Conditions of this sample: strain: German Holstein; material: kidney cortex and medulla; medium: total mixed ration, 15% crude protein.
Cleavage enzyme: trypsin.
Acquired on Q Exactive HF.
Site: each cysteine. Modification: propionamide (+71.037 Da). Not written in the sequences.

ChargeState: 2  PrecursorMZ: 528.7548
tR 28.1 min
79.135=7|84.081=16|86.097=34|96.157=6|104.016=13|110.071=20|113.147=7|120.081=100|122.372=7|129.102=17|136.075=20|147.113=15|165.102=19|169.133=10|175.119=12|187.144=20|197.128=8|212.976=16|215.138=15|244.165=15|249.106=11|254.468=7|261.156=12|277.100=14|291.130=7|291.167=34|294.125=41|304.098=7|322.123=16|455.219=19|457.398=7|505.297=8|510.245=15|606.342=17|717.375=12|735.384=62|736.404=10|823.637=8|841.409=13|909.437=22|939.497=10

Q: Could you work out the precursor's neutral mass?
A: 1055.495 Da, the result of (m/z minus 1.00728) times 2.

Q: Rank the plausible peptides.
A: FCETTIGSK
Confidence in the match: 99%

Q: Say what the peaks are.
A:
m/z 84.081: immonium K-NH3
m/z 86.097: immonium L/I
m/z 120.081: immonium F
m/z 129.102: y1-H2O+
m/z 147.113: y1+
m/z 187.144: int. TI-CO
m/z 197.128: int. TI-H2O
m/z 215.138: int. TI
m/z 291.167: y3+
m/z 294.125: a2+
m/z 304.098: int. CE
m/z 322.123: b2+
m/z 455.219: y8++
m/z 505.297: y5+
m/z 606.342: y6+
m/z 717.375: y7-H2O+
m/z 735.384: y7+
m/z 909.437: y8+

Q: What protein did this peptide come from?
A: Glycerol-3-phosphate dehydrogenase [NAD(+)], cytoplasmic (GPD1, Q5EA88), residues 161 to 169; it is shared, with other genes numbering 1.

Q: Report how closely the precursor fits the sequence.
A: Theoretical m/z = 528.7551, thus error = -0.7 ppm.

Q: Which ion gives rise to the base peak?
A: That peak, m/z 120.081, is immonium F: the immonium ion of phenylalanine.